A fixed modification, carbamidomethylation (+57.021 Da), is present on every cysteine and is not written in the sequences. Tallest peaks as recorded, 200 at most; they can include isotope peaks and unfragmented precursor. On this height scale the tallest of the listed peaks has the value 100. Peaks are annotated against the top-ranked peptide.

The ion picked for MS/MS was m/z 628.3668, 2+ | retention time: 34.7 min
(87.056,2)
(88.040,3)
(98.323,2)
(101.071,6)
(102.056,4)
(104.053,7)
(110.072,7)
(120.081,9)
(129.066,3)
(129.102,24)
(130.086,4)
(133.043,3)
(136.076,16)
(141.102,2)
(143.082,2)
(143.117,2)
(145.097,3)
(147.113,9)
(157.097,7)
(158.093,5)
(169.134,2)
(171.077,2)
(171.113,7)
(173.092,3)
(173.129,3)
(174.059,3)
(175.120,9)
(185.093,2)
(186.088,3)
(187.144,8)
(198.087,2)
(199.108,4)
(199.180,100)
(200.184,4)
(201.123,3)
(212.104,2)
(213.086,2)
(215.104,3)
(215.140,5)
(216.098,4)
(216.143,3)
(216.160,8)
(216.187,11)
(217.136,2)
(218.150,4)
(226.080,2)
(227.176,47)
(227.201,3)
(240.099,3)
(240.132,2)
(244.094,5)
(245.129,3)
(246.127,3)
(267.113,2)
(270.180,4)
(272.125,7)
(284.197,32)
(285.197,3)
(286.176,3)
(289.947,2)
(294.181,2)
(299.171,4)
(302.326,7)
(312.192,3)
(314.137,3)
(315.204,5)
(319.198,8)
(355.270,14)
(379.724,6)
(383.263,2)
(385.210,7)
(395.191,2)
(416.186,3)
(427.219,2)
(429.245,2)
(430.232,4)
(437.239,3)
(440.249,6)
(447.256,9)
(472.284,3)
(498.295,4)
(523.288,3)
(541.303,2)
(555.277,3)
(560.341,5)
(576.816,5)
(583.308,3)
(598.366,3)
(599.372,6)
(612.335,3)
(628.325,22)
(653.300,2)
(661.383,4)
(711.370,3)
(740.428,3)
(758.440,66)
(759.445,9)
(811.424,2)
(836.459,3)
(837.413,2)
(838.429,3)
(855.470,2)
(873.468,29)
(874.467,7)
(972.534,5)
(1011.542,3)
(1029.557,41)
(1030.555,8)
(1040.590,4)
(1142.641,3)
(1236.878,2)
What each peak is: imm(D) 88.040; imm(Q) 101.071; y1-H2O 129.102; y1-NH3 130.086; internal-LG-CO 143.117; internal-TA-CO 145.097; y1 147.113; internal-GV 157.097; internal-LG 171.113; internal-TA 173.092; internal-DP-CO 185.093; internal-TL-CO 187.144; internal-PT 199.108; a2 199.180; a2 iso1 200.184; y2-NH3 201.123; internal-DP 213.086; internal-VD 215.104; internal-TL 215.140; y2 218.150; b2 227.176; internal-LGV 270.180; internal-GVD 272.125; b3 284.197; b3 iso1 285.197; internal-PTL-H2O 294.181; internal-PTL 312.192; internal-DPT 314.137; y3 319.198; a4 355.270; y7^2+ 379.724; b4 383.263; internal-LGVD 385.210; internal-DPTL 427.219; y4-H2O 429.245; y4-NH3 430.232; y8^2+ 437.239; internal-PTLQ 440.249; y4 447.256; b5 498.295; y5 560.341; internal-PTLQTA 612.335; y6 661.383; y7-H2O 740.428; y7 758.440; y7 iso1 759.445; y8 873.468; y8 iso1 874.467; y9 972.534; y10-H2O 1011.542; y10 1029.557; y10 iso1 1030.555; y11 1142.641
Potential peptides:
#1 LLGVDPTLQTAK, probability 99%
Molecular formula: C56H98N14O18; Calculated mass: 1254.7184 Da; Explained intensity: 70%; Bonds covered: 11 of 11; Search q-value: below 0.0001; Neutral mass: 1254.719 Da

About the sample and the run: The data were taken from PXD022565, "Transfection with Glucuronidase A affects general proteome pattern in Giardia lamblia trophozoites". Origin (species): Giardia duodenalis assemblage B. Experimental condition: strain: WBC6; material: trophozoites; genotype: wild type (untransfected); medium: modified TYI-S-33. The digest was prepared with trypsin. Fragmentation: HCD; instrument: Q Exactive HF.